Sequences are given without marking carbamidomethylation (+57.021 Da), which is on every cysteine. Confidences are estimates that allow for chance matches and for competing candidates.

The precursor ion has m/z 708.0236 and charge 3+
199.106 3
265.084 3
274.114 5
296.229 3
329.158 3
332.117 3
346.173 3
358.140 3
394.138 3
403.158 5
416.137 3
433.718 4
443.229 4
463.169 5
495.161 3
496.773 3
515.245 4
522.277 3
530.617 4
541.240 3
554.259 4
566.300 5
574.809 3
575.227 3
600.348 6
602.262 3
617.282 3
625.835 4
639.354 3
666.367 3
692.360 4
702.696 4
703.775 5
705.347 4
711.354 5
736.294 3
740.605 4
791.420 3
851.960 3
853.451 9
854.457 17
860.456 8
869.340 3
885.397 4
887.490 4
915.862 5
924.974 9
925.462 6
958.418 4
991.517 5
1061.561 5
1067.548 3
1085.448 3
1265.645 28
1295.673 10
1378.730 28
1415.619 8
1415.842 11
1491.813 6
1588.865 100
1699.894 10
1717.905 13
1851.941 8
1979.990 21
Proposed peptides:
1) AAMMEPLIGFAHGQINFFK, 99%
Elemental formula: C99H148N24O24S2 | Precursor mass error: -2.4 ppm | Explained intensity: 49% | Cleavages seen: 9 of 18 | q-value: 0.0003 | Organism: Mus musculus | Observed mass: 2121.049 Da | Order taken from the database: G9-F10, A11-H12, G13-K19
Assignments: 853.451 is y7 | 1061.561 is y9 | 1265.645 is y11 | 1378.730 is y12 | 1491.813 is y13 | 1588.865 is y14 | 1717.905 is y15 | 924.974 is y16++ | 1979.990 is y17 | 1699.894 is y15-H2O | 463.169 is AMME internal

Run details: Taxon: Mus musculus. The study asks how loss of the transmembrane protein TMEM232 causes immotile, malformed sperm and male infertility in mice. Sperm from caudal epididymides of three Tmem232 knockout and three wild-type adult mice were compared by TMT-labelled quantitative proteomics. The proteins were cleaved with trypsin. Spectra were acquired on timsTOF Pro. Peaks come from MaxQuant's processed lists, in which most multiply charged fragments are given as 1+.